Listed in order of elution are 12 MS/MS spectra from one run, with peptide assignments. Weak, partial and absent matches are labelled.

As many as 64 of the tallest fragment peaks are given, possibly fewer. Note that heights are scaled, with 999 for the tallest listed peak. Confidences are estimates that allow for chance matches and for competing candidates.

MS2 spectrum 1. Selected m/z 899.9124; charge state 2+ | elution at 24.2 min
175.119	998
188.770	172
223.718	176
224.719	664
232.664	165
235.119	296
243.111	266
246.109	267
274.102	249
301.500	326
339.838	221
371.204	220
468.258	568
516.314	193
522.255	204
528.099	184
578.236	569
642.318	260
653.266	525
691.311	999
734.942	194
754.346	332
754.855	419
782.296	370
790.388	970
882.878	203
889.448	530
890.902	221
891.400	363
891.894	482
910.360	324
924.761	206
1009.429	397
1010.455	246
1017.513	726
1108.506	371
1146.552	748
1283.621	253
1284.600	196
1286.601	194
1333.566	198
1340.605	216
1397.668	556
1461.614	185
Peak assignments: y1 (175.119), y4 (578.236), y5 (691.311), y6 (790.388), y7 (889.448), y8 (1017.513), y9 (1146.552), y10 (1283.621), y10++ (642.318), y12 (1397.668), b2 (274.102), b6 (653.266), b7 (782.296), b8 (910.360), b9 (1009.429), b10 (1108.506), y13-H2O++ (754.346), y13-NH3++ (754.855), a2 (246.109), precursor-H2O++ (890.902), precursor-NH3++ (891.400), internal QGG (243.111), precursor-NH3++ isotope (891.894)
Match: (+57.02)-SEQGGHEQVVLC(+57.02)QDR (confidence 0.55) or SE(+57.02)QGGHEQVVLC(+57.02)QDR (confidence 0.15) or another sequence or form (confidence 0.30)
The doubt is over which residue is modified.

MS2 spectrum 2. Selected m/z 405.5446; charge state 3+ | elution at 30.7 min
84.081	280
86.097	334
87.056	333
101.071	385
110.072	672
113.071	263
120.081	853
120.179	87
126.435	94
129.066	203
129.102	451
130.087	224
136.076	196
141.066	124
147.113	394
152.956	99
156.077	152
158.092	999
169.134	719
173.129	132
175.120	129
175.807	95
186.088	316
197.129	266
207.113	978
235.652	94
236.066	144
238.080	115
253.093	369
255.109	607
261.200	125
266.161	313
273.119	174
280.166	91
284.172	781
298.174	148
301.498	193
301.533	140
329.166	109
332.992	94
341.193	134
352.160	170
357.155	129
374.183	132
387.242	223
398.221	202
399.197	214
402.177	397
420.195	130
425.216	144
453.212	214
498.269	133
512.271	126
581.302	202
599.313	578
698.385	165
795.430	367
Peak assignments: y1 (147.113), y2 (284.172), y3 (399.197), y4 (498.269), y5 (599.313), y6 (698.385), y7 (795.430), y7++ (398.221), b2 (186.088), b3 (273.119), b4 (420.195), y1-H2O (129.102), y1-NH3 (130.087), y2-H2O (266.161), y5-H2O (581.302), b3-H2O (255.109), b4-H2O (402.177), a1 (87.056), a2 (158.092), internal PV-CO (169.134), internal PV (197.129), internal DH (253.093), internal PVT-H2O (280.166), internal PVT (298.174), internal VDH (352.160), internal TVDH (453.212), internal PVTVD (512.271), imm K-NH3 (84.081), imm H (110.072), imm F (120.081)
Match: (+57.02)-GASFPVTVDHK (confidence 0.75) or another sequence or form (confidence 0.25)

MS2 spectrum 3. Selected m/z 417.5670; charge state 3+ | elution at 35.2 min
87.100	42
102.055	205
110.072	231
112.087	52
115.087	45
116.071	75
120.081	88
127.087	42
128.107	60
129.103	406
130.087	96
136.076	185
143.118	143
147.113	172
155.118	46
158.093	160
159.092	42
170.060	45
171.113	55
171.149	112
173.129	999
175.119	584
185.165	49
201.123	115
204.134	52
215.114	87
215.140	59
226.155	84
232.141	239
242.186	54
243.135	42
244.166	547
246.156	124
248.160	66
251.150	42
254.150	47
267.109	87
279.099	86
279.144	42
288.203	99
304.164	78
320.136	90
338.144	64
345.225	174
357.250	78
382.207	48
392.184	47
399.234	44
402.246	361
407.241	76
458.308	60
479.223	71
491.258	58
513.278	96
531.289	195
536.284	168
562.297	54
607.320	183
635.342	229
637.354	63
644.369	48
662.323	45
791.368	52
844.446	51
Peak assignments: y1 (175.119), y2 (232.141), y3 (345.225), y4 (402.246), y5 (531.289), y6 (644.369), y8 (844.446), y9++ (491.258), b3 (407.241), b4 (536.284), b5 (607.320), b5++ (304.164), y1-NH3 (158.093), y2-NH3 (215.114), y5-H2O (513.278), a1 (129.103), a2 (242.186), internal HEA-H2O (320.136), internal HEA (338.144), imm E (102.055), imm H (110.072), imm R-NH3 (112.087)
Match: (+57.02)-VIHEALEGIGR (confidence 0.70) or another sequence or form (confidence 0.30)

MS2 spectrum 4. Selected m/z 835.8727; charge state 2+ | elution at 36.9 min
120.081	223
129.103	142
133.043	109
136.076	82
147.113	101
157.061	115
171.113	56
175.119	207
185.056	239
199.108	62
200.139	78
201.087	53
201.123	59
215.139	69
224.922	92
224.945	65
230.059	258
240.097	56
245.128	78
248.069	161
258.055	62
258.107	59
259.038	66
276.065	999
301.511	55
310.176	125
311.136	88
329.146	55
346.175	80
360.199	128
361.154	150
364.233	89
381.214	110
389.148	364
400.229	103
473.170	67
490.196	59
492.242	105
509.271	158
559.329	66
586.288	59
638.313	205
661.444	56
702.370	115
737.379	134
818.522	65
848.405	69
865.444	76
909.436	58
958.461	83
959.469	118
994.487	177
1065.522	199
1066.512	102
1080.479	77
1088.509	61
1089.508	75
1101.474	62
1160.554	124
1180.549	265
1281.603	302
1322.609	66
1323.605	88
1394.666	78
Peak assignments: y1 (147.113), y2 (310.176), y3 (381.214), y4 (509.271), y5 (638.313), y6 (737.379), y7 (865.444), y8 (994.487), y9 (1065.522), y10 (1180.549), y11 (1281.603), y12 (1394.666), b2 (276.065), b3 (389.148), b4 (490.196), y1-H2O (129.103), y4-NH3 (492.242), b2-H2O (258.055), a1 (133.043), a2 (248.069), a3 (361.154), internal AE (201.087), internal IT (215.139), internal EQ-H2O (240.097), internal EQ (258.107), internal AEQ-H2O (311.136), internal AEQ (329.146), imm Y (136.076)
Match: C(+57.02)DITDAEQVEQAYK via the M+1 peak (confidence 0.99)
Matched intensity: 57%
Cleavages seen: 12 of 13

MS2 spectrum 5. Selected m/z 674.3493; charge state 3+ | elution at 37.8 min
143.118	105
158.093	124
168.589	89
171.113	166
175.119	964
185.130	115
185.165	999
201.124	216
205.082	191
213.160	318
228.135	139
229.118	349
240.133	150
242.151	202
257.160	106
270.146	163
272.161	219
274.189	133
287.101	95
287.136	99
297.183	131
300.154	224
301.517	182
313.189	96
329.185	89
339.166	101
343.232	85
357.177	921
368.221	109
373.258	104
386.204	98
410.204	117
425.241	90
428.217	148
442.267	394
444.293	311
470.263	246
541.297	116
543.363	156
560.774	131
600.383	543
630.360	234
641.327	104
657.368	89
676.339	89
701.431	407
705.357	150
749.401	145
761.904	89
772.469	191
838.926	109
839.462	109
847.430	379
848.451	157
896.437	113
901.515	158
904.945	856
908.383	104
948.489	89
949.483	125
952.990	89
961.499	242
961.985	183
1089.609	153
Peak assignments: y1 (175.119), y2 (274.189), y3 (373.258), y4 (444.293), y5 (543.363), y6 (600.383), y7 (701.431), y8 (772.469), y9 (901.515), y14++ (705.357), y15++ (761.904), y17++ (847.430), y18++ (904.945), y19++ (961.499), y19+++ (641.327), b2 (213.160), b9 (948.489), b11++ (560.774), y1-NH3 (158.093), y2-NH3 (257.160), y17-NH3++ (838.926), y18-NH3++ (896.437), a2 (185.165), internal LG-CO (143.118), internal LG (171.113), internal LD-CO (201.124), internal NL (228.135), internal LD (229.118), internal DGN (287.101), internal ATGV (329.185)
Match: VLDGNLGKEGDEATGVAVVR + a sodium ion in place of a proton (+21.982 Da) (site open) (confidence 0.90)

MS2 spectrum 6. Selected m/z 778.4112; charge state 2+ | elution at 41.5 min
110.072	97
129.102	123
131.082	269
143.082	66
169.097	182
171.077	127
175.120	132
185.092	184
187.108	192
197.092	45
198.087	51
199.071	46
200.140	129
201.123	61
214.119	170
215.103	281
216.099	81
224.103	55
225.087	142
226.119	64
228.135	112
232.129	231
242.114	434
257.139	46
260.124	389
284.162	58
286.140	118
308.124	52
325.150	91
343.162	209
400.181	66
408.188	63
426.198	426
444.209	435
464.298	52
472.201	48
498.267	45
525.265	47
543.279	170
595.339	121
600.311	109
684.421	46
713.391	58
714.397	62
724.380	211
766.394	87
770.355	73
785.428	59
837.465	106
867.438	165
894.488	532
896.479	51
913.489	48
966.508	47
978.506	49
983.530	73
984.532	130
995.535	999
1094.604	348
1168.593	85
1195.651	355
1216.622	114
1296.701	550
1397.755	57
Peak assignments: y1 (175.120), y5 (543.279), y6 (600.311), y7 (713.391), y10 (983.530), b3 (286.140), b5 (472.201), b8 (770.355), y9-H2O (894.488), y10-NH3 (966.508), a5 (444.209), y7 isotope (714.397), y10 isotope (984.532)
Match: ADVDAVAQAIGPAAER via the M+2 peak (confidence 0.65) or another sequence or form (confidence 0.35)

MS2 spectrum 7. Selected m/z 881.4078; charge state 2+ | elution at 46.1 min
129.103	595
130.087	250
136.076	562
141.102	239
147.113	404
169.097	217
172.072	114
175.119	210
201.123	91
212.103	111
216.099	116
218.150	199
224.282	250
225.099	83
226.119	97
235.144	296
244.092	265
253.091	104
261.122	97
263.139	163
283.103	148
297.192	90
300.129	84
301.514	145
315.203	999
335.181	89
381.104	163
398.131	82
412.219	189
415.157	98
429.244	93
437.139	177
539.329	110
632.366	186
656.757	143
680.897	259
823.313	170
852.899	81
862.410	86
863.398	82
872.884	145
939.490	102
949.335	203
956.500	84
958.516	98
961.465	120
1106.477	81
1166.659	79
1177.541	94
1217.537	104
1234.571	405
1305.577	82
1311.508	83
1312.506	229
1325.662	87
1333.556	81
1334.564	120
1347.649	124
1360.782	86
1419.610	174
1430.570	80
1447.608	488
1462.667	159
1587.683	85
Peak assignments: y1 (147.113), y2 (218.150), y3 (315.203), y4 (429.244), y8 (939.490), y10 (1177.541), y11 (1234.571), y12 (1347.649), y13 (1462.667), y15++ (852.899), b2 (172.072), b3 (300.129), b4 (415.157), b8 (823.313), b12 (1333.556), b13 (1447.608), y1-H2O (129.103), y1-NH3 (130.087), y2-NH3 (201.123), y3-H2O (297.192), y4-NH3 (412.219), y11-NH3 (1217.537), b3-NH3 (283.103), b4-NH3 (398.131), b13-NH3 (1430.570), a12 (1305.577), a13 (1419.610), precursor-NH3++ (872.884), internal PA-CO (141.102), internal PA (169.097), internal NP (212.103), internal QD-CO (216.099), internal QD (244.092), imm Y (136.076), b12 isotope (1334.564)
Match: GNQDLGTDVFTYNPAK plus a sodium ion in place of a proton (+21.982 Da), site not determined (confidence 0.90)

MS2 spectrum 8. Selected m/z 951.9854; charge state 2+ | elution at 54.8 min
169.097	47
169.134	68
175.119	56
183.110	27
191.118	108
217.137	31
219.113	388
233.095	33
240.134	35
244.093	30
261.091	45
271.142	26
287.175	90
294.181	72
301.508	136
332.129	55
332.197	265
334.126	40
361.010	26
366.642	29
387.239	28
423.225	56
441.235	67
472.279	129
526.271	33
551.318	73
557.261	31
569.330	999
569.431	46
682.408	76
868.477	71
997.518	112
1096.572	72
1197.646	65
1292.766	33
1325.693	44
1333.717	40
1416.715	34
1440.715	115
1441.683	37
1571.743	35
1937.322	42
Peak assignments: y4 (472.279), y5 (569.330), y6 (682.408), y8 (868.477), y9 (997.518), y10 (1096.572), y11 (1197.646), y13 (1325.693), y14 (1440.715), y15 (1571.743), b2 (219.113), b3 (332.197), y5-H2O (551.318), a2 (191.118), internal N(+0.98)GA (244.093), internal PPV (294.181), internal PPVE (423.225)
Match: FALMN(+0.98)GATVEGELPPVEK (confidence 0.90)
Precursor error: +6.2 ppm
Matched intensity: 70%
Cleavages seen: 11 of 17

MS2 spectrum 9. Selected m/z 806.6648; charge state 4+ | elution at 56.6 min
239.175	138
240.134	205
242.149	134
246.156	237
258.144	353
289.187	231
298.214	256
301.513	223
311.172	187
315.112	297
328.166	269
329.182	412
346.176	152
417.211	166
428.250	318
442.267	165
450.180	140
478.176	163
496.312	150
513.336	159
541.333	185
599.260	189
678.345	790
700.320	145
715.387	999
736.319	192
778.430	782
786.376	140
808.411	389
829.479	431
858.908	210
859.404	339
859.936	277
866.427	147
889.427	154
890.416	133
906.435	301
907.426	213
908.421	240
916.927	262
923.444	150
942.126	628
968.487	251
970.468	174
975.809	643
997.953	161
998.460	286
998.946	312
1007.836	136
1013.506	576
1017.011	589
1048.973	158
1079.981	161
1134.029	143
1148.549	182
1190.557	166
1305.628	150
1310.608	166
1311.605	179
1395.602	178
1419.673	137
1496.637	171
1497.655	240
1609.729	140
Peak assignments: y3 (289.187), y8 (829.479), y13++ (715.387), y15++ (808.411), y26+++ (942.126), y27+++ (975.809), y28+++ (1013.506), b3 (298.214)
Match: ALLTGTTEGRTDYLDADLRDTDGILEQAAK via the M+1 peak (confidence 0.90)
Matched intensity: 25%
Cleavages seen: 7 of 29

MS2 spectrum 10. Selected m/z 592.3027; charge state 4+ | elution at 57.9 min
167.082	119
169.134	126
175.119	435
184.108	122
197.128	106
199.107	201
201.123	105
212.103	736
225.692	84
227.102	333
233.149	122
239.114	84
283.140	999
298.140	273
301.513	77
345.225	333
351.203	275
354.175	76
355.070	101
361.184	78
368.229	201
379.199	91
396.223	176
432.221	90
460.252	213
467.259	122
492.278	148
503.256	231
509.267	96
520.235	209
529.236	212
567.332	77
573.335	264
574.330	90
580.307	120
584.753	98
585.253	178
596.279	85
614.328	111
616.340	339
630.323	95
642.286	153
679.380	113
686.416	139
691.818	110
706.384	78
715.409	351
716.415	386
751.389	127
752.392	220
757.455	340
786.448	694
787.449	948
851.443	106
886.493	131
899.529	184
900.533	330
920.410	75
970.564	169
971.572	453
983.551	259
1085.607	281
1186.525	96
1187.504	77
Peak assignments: y1 (175.119), y3 (345.225), y4 (460.252), y5 (573.335), y6 (686.416), y7 (757.455), y8 (886.493), y9 (983.551), y9++ (492.278), b2 (239.114), b9++ (529.236), b10 (1186.525), b11++ (642.286), b12++ (691.818), b9-H2O++ (520.235), b10-H2O++ (584.753), b10-NH3++ (585.253), internal PEA (298.140)
Match: HTSREPFSDEPVPEALLDGLR via the M+1 peak (confidence 0.99)
Matched intensity: 27%
Cleavages seen: 12 of 20

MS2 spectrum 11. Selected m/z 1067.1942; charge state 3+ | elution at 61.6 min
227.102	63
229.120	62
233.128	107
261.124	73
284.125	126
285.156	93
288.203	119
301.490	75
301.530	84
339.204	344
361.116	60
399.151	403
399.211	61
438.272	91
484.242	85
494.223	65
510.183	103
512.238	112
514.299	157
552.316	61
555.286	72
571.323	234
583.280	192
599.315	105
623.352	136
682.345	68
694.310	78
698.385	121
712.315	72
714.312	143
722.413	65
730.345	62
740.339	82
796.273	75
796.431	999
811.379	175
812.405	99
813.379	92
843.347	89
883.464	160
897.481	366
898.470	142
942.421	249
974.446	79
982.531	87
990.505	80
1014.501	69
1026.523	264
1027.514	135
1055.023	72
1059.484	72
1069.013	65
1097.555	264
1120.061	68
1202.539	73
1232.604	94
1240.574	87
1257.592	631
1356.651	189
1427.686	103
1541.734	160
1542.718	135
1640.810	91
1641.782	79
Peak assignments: y2 (288.203), y4 (514.299), y5 (571.323), y7 (796.431), y8 (897.481), y9 (1026.523), y10 (1097.555), y11 (1257.592), y12 (1356.651), y13 (1427.686), y14 (1541.734), y15 (1640.810), y20++ (1120.061), b2 (229.120), b5 (512.238), b7 (740.339), b8 (811.379), y6-NH3 (682.345), y11-NH3 (1240.574), y15-NH3++ (812.405), b5-H2O (494.223), a5 (484.242), internal EP (227.102), internal PY-CO (233.128), internal PY (261.124), internal PDA (284.125), internal VNA (285.156), internal PLQ (339.204), internal C(+57.02)AE (361.116), internal PDAD (399.151), internal PLQV (438.272), internal PLQVN (552.316), internal PYPLQ (599.315), internal PLQVNA (623.352), internal PYPLQV (698.385)
Match: VEPDADLAM(+15.99)PYPLQVNAVC(+57.02)AETPQGPELR via the M+3 peak (confidence 0.85) or another sequence or form (confidence 0.15)
Matched intensity: 69%
Cleavages seen: 17 of 28

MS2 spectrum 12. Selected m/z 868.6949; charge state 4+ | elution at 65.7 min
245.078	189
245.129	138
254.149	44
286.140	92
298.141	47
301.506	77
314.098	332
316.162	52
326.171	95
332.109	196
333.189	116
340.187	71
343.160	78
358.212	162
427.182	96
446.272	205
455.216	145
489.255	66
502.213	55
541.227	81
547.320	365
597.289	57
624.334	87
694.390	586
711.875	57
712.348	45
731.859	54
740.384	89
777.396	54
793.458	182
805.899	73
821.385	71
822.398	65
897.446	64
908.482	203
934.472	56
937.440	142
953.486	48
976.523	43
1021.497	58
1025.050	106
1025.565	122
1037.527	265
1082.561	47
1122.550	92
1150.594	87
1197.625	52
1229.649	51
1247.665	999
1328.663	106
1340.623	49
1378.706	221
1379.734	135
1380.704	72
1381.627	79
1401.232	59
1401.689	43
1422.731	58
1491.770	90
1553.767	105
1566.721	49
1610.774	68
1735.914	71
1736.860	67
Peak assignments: y3 (333.189), y4 (446.272), y5 (547.320), y6 (694.390), y7 (793.458), y8 (908.482), y9 (1037.527), y11 (1247.665), y11++ (624.334), y12 (1378.706), y15 (1735.914), y23++ (1380.704), b3 (286.140), b5 (502.213), b7 (712.348), b15 (1736.860), y3-NH3 (316.162), y11-H2O (1229.649), b6-H2O (597.289), b8-H2O (822.398), internal DE (245.078), internal PF (245.129), internal DES-H2O (314.098), internal DES (332.109), internal PIE (340.187), internal PFL (358.212), internal PIED (455.216), internal PFLM (489.255)
Match: AVDESIPQPERDVDK(+57.02)PFLMPIEDVFTITGR (confidence 0.45) or AVDESIPQPE(+57.02)RDVDKPFLMPIEDVFTITGR (confidence 0.10) or AVDESIPQPERD(+57.02)VDKPFLMPIEDVFTITGR (confidence 0.10) or AVDESIPQPERDVD(+57.02)KPFLMPIEDVFTITGR (confidence 0.10) or another sequence or form (confidence 0.25)
The doubt is over which residue is modified.

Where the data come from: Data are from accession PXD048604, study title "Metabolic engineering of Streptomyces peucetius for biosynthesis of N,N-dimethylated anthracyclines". Sample: Streptomyces peucetius subsp. caesius. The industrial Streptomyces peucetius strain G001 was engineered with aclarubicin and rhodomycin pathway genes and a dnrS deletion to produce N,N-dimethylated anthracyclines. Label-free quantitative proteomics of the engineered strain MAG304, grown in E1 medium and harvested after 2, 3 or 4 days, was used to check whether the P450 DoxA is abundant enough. Peptides were generated by digestion with trypsin. Instrument: Q Exactive HF; fragmentation: HCD.